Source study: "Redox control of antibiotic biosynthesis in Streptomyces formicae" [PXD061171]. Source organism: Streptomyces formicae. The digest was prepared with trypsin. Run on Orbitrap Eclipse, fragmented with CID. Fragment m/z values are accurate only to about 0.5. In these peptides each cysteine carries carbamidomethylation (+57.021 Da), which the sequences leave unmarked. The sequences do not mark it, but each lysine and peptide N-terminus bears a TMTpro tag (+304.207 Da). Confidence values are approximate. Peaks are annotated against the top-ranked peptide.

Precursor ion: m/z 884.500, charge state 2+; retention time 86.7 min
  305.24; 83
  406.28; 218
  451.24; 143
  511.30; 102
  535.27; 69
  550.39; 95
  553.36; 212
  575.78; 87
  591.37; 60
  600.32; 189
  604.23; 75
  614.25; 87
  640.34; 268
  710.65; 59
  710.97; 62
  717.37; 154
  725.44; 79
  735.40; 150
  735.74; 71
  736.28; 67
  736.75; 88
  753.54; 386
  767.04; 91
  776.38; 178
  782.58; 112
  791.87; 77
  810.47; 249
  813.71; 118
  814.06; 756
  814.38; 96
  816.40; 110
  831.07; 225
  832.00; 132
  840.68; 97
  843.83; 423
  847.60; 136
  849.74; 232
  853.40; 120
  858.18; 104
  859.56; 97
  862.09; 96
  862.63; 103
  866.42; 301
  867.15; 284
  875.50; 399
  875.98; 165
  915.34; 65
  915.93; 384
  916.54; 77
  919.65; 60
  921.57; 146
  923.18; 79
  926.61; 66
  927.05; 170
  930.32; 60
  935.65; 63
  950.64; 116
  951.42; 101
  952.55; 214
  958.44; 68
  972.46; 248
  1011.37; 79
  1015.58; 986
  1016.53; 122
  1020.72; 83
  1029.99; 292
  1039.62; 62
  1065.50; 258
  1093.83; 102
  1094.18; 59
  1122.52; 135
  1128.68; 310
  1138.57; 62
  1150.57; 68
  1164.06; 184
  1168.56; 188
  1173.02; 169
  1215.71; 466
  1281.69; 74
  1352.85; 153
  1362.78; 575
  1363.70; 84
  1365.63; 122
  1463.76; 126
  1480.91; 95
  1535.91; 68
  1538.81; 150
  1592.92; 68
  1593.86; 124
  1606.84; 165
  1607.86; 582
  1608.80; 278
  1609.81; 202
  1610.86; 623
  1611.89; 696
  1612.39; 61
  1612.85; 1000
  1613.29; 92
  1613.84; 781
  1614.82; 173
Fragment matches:
| m/z | ion |
|---|---|
| 1015.58 | y10 |
| 1362.78 | y13 |
| 1215.71 | y12 |
| 875.50 | parent-H2O^2+ |
| 753.54 | b4 |
| 1128.68 | y11 |
| 640.34 | b3 |
| 810.47 | b5 |
| 406.28 | b1 |
| 952.55 | b7 |
| 553.36 | b2 |
| 600.32 | y5 |
| 1168.56 | b9 |
| 1352.85 | b11 |
| 735.40 | b4-H2O |
| 1463.76 | b12-NH3 |
| 1593.86 | b13 |
| 1016.53 | y10 iso1 |
| 782.58 | a5 |
| 816.40 | y7 |
| 1480.91 | b12 |
| 1363.70 | y13 iso1 |
| 725.44 | a4 |
| 1281.69 | b10 |
| 535.27 | b2-H2O |
| 958.44 | y9 |
| 1150.57 | b9-H2O |
| 1039.62 | b8 |
Peptide matches:
#1 TFSIGAASELAQLR, 99%
Mods: only the fixed ones
Matched intensity: 32%
Bonds covered: 12 of 13
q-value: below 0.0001
Protein: Secreted protein (KY5_2687c, A0A291Q892)
Location: 54-67
Neutral mass: 1766.985 Da
Stretches of unproven order: none